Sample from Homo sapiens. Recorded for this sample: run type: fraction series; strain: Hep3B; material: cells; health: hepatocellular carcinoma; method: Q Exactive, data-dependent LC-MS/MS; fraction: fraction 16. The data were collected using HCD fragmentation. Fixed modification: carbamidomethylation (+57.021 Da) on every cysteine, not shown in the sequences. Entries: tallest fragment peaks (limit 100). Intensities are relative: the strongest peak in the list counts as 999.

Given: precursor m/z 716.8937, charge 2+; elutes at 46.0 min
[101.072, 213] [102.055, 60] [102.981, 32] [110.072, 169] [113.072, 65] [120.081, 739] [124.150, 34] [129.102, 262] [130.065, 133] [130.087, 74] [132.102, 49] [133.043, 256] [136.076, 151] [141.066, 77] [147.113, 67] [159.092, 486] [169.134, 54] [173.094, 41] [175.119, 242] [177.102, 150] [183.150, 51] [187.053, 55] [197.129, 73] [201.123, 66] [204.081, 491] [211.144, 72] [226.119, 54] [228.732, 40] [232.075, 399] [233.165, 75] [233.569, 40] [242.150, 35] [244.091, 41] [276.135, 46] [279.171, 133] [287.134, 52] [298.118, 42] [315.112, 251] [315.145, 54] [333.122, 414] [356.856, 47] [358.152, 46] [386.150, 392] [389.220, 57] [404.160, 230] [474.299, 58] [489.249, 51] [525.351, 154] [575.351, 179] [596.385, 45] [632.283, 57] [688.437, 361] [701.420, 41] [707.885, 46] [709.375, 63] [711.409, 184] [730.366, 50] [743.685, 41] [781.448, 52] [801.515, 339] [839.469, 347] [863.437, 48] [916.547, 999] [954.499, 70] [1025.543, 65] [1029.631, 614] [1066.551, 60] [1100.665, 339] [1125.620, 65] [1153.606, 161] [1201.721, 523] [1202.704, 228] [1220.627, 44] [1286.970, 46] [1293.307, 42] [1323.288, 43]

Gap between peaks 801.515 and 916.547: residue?
The gap comes to 115.032. The residue that fits is aspartate (D), residue mass 115.027.

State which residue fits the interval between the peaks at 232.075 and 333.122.
Gap 101.047: threonine (T), residue mass 101.048.

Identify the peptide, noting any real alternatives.
  CATAIDILTTVVR: 99%

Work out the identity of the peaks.
133.043: a1, 173.094: int. AT, 175.119: y1, 201.123: int. TV, 204.081: a2, 232.075: b2, 315.112: b3-H2O, 333.122: b3, 386.150: b4-H2O, 404.160: b4, 474.299: y4, 575.351: y5, 688.437: y6, 707.885: precursor-H2O^2, 801.515: y7, 916.547: y8, 1029.631: y9, 1100.665: y10, 1201.721: y11

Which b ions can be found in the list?
b2, b3 and b4.

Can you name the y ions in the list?
y1, y4, y5, y6, y7, y8, y9, y10 and y11.

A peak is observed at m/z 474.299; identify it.
Assignment for m/z 474.299: y4, i.e. the last 4 residues (TVVR), charge 1+.

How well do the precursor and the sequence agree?
The expected m/z is 716.8951, making the error -1.9 ppm.